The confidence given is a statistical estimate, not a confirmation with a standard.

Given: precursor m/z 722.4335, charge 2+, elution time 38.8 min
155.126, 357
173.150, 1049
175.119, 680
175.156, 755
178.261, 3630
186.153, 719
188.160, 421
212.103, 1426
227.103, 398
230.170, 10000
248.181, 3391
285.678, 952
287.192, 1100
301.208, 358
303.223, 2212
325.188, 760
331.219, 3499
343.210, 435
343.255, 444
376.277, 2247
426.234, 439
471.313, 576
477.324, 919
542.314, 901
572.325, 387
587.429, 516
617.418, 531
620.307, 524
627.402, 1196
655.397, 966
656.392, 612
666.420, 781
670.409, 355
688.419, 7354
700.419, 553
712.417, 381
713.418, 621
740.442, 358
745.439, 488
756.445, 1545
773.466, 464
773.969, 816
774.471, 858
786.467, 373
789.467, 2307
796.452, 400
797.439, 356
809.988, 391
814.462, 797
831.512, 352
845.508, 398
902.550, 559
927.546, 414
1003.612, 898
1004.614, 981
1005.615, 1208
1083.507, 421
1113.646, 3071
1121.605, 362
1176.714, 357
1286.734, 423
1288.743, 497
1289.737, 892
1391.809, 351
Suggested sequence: [+229.1629]-TPNITPNTK[+229.1629]
Certainty: firm
Also possible: none found
Elemental formula: C58[13C]8H112N14[15N]2O19 | Calculated mass: 1442.8499 Da | Explained intensity: 53% | Backbone bonds with an ion: 6 of 8 | Measured neutral mass: 1442.852 Da | Order not fixed by the main ion series: P2-N3, P6-N7
Peak labels:
ion	m/z
y1	376.277
y2	477.324
y4	688.419
y5	789.467
y6	902.550
y8	1113.646
b1	331.219
b3	542.314
b4	655.397
b5	756.445
y4-H2O	670.409
a1	303.223
a4	627.402
internal-PNI	325.188
internal-PNIT	426.234
tag ion	230.170

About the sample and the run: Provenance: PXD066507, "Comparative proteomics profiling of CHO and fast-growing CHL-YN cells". The sample was obtained from Cricetulus griseus. Proteolysis: trypsin. Spectra from Orbitrap Fusion Lumos, fragmentation method HCD.